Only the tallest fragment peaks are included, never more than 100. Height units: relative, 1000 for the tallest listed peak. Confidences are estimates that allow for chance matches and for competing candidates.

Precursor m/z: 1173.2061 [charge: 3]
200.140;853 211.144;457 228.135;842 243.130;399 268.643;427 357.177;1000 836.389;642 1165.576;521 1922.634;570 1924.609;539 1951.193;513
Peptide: NLELTADNAEDIANIVM[Oxidation]DAEGHTIDVDQSTMR (prob. 55%); else other (prob. 45%)
Peak labels:
m/z 200.140: a2
m/z 228.135: b2
m/z 357.177: b3
m/z 836.389: y7

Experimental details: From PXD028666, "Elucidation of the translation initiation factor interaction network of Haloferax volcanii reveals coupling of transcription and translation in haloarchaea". The sample comes from Haloferax volcanii. Recorded for this sample: material: cytoplasmic extract, nickel affinity eluate; extract: His6-tag co-affinity isolation, tryptic digest. Protease: trypsin. Instrument: LTQ Orbitrap Velos (fragmentation by HCD).